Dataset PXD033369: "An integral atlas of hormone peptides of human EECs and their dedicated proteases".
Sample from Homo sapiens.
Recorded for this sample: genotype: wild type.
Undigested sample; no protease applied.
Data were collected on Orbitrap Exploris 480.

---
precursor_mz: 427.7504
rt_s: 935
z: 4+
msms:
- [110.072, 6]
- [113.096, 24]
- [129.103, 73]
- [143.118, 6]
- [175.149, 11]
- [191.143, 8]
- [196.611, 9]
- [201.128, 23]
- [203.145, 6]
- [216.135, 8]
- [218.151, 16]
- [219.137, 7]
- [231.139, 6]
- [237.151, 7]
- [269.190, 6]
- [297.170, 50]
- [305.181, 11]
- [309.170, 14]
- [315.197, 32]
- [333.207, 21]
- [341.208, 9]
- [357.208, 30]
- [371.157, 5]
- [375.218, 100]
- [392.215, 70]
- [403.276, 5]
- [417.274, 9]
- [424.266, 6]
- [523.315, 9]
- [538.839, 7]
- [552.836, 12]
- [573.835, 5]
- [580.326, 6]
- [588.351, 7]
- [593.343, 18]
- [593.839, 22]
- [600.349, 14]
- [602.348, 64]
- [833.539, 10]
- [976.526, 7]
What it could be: {"KVLKQVHPDTGISSKA": "90%"}
PTMs: none
Elemental formula: C75H130N22O23
Share of listed intensity explained: 34%
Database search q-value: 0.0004
Order taken from the database: K1-H7, P8-D9, K15-A16
Assignments: 110.07 imm(H) | 196.61 y4^2 | 218.15 y2 | 305.18 y3 | 371.16 int(PDTG) | 392.22 y4 | 417.27 b7^2 | 523.32 b9^2 | 573.84 b10^2 | 593.34 b11-H2O^2 | 593.84 b11-NH3^2 | 602.35 b11^2 | 833.54 b7